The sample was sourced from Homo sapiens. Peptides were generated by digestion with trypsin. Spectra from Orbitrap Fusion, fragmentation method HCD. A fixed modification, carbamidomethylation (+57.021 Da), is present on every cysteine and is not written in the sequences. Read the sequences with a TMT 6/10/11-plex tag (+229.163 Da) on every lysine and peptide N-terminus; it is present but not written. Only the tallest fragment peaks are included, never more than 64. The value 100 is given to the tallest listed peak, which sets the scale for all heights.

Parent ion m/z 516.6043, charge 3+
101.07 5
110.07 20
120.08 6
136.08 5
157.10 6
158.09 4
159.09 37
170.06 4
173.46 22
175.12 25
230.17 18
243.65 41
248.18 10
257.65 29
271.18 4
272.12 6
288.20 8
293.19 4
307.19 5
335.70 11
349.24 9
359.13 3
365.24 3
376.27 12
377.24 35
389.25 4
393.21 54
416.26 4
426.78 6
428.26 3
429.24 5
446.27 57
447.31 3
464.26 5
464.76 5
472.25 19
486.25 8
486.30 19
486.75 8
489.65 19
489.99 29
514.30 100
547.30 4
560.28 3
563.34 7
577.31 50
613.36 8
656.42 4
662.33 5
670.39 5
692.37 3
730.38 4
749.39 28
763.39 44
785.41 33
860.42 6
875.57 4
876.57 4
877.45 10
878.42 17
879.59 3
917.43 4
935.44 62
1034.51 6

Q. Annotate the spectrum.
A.
110.07 immonium H
120.08 immonium F
157.10 internal VG
158.09 y1-NH3
159.09 immonium W
175.12 y1
230.17 intact tag
257.65 b2++
271.18 y2-NH3
272.12 internal VGD
288.20 y2
307.19 b3++
335.70 b4++
349.24 a1
359.13 internal GDW
377.24 b1
389.25 y3
393.21 b5++
428.26 y4-H2O
429.24 y4-NH3
446.27 y4
486.25 b6++
486.30 a2
486.75 b6++ isotope
514.30 b2
560.28 y5-NH3
577.31 y5
613.36 b3
670.39 b4
763.39 y6
785.41 b5
878.42 y7
917.43 y8-H2O
935.44 y8
1034.51 y9

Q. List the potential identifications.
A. FHVGDWMGTIR
Confidence: 99%
Next best: none close

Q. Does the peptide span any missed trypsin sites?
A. Zero.

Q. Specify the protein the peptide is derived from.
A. Huntingtin (HTT, P42858), residues 785 to 795.